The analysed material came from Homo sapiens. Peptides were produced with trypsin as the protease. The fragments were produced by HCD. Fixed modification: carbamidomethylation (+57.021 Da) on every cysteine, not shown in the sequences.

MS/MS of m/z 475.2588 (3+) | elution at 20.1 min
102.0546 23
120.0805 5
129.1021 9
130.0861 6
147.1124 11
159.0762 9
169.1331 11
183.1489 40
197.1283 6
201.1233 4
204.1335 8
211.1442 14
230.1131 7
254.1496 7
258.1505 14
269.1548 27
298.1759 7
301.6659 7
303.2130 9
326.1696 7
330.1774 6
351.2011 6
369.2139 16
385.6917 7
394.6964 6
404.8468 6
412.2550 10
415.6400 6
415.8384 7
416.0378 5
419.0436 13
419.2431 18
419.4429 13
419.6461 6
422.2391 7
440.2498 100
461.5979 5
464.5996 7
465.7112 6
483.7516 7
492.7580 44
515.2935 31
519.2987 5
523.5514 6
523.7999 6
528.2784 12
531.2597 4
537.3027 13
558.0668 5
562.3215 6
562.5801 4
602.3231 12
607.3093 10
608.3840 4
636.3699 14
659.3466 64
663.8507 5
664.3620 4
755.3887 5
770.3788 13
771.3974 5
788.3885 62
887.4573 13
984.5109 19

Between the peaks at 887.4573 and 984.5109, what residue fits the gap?
With a residue mass of 97.0528, proline (P) matches the gap of 97.0536.

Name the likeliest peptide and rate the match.
  PLSAAPVEGSPDRK (0.99)

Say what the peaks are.
147.1124 y1, 303.2130 y2, 515.2935 y4, 258.1505 y4^2, 602.3231 y5, 301.6659 y5^2, 659.3466 y6, 330.1774 y6^2, 788.3885 y7, 394.6964 y7^2, 887.4573 y8, 984.5109 y9, 492.7580 y9^2, 528.2784 y10^2, 607.3093 y12^2, 663.8507 y13^2, 211.1442 b2, 298.1759 b3, 369.2139 b4, 440.2498 b5, 537.3027 b6, 636.3699 b7, 129.1021 y1-18, 130.0861 y1-17, 770.3788 y7-18, 385.6917 y7-18^2, 483.7516 y9-18^2, 351.2011 b4-18, 422.2391 b5-18, 183.1489 a2, 412.2550 a5, 159.0762 internal SA, 169.1331 internal PV-28, 197.1283 internal PV, 201.1233 internal LS, 230.1131 internal SAA, 326.1696 internal PVE, 102.0546 Imm-E

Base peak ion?
That's b5 at m/z 440.2498, in other words the first 5 residues (PLSAA), charge 1+.

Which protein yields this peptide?
Rab11 family-interacting protein 5 (RAB11FIP5, Q9BXF6), residues 529 to 542.